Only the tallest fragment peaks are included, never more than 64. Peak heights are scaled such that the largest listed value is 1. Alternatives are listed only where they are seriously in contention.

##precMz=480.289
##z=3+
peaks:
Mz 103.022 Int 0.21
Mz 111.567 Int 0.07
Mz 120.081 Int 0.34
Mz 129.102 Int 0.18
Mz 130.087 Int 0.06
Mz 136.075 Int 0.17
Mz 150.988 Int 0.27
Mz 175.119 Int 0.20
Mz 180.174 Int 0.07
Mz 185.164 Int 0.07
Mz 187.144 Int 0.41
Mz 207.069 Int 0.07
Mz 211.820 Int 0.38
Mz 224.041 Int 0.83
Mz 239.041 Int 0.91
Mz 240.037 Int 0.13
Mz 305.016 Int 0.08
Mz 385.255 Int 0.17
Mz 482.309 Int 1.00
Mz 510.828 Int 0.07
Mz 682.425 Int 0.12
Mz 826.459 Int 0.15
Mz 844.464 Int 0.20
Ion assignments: {"y1": 175.119, "y3": 385.255, "y4": 482.309, "y6": 682.425, "b7": 844.464, "b7-H2O": 826.459, "Imm-Y": 136.075}
Top hit: INRYPISIPPLR - very likely
Mods: none
Formula: C67H111N19O16
Monoisotopic mass: 1437.8456 Da
Intensity explained: 33%
Bonds covered: 5 of 11
Protein match: Putative sigma L-dependent transcriptional regulator YqiR (yqiR, P54529)
Protein positions: 530-541
Protein's organism: Bacillus subtilis

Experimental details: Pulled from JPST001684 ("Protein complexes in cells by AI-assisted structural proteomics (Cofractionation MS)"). Source organism: Bacillus subtilis subsp. subtilis str. 168. The sample: strain: 168. The digesting enzyme was trypsin. The instrument in this experiment was Q Exactive.